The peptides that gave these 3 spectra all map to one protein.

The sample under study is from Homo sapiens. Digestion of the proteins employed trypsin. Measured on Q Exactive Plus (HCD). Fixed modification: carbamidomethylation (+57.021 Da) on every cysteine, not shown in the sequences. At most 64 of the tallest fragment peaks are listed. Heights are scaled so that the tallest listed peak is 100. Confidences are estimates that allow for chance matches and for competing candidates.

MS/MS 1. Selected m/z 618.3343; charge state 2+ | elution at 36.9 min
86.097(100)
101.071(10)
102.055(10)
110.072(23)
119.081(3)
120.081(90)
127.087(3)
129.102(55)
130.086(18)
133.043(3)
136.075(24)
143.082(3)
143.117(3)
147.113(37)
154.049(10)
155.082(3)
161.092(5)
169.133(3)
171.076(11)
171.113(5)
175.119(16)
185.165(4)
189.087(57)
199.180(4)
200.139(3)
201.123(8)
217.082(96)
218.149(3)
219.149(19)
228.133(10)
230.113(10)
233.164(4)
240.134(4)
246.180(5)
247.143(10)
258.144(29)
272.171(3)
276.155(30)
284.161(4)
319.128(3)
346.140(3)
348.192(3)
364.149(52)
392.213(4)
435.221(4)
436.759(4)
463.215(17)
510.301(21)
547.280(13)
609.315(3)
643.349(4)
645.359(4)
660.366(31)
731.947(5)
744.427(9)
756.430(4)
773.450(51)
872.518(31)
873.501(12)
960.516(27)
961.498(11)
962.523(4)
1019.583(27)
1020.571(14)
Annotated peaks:
86.10	imm L/I
102.06	imm E
120.08	imm F
129.10	y1-H2O
130.09	y1-NH3
147.11	y1
189.09	a2
217.08	b2
219.15	internal-FV-CO
247.14	internal-FV
258.14	y2-H2O
276.16	y2
346.14	b3-H2O
364.15	b3
435.22	a4
436.76	y7++
463.22	b4
510.30	y8++
547.28	y4
660.37	y5
756.43	y6-NH3
773.45	y6
872.52	y7
960.52	b8
1019.58	y8
Likeliest peptide: SEFVILRDEK [high]

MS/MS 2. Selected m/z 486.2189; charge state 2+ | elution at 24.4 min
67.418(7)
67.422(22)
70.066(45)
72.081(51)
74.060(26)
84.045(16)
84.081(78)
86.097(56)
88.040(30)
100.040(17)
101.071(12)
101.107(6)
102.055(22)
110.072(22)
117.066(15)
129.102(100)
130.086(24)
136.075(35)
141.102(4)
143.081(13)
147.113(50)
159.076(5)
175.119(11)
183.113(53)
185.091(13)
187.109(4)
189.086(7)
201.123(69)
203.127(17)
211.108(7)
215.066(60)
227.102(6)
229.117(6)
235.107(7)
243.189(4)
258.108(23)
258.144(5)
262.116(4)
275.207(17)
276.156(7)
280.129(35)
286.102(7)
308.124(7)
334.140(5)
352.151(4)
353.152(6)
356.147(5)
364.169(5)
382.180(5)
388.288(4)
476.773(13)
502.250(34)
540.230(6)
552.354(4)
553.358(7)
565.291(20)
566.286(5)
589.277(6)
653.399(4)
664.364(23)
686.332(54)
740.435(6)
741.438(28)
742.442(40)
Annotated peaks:
70.07	imm P
84.05	imm E-H2O
84.08	imm K-NH3
88.04	imm D
100.04	b1
101.11	imm K
102.06	imm E
129.10	y1-H2O
130.09	y1-NH3
147.11	y1
215.07	b2
258.11	a3
258.14	y2-H2O
276.16	y2
286.10	b3
356.15	internal-PEE
502.25	y4
540.23	internal-PSPEE
589.28	y5
686.33	y6
Likeliest peptide: (ac)-GDAPSPEEK [high]

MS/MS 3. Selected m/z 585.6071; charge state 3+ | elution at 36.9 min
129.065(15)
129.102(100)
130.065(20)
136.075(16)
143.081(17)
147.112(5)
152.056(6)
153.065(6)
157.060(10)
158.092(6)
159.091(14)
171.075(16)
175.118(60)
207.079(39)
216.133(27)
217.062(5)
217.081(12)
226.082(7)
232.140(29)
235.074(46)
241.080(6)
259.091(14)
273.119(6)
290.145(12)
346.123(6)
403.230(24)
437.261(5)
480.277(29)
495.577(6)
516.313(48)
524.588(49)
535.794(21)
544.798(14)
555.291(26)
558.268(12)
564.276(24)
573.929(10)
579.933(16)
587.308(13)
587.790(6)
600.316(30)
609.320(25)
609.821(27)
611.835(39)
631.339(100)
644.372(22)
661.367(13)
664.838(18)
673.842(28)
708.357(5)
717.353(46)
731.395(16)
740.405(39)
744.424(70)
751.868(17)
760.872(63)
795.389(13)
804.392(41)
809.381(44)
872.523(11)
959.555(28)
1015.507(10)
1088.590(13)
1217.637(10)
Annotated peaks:
158.09	y1-NH3
171.08	b2-CH4SO
175.12	y1
207.08	a2
216.13	internal-SK
217.06	b2-H2O
217.08	internal-SE
235.07	b2
241.08	internal-EE-H2O
259.09	internal-EE
273.12	y2-NH3
290.15	y2
346.12	internal-SEE
403.23	y3
480.28	y8++
516.31	y4
535.79	y9-H2O++
544.80	y9++
564.28	p-CH4SO+++
579.93	p-NH3+++
600.32	y10-H2O++
609.32	y10++
609.82	y10++ 13C
631.34	y5
664.84	y11-H2O++
673.84	y11++
708.36	y12-H2O++
717.35	y12++
744.42	y6
751.87	y13-H2O++
760.87	y13++
795.39	y14-H2O++
804.39	y14++
872.52	y7
959.56	y8
1088.59	y9
1217.64	y10
Likeliest peptide: M(ox)SSSEEESKIDLLDR [high]

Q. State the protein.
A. Tyrosine--tRNA ligase, cytoplasmic (YARS1, P54577).

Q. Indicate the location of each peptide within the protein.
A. GDAPSPEEK (2-10), MSSSEEESKIDLLDR (223-237), SEFVILRDEK (273-282).

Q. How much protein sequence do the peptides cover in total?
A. 6%, that is 34 of 528 residues.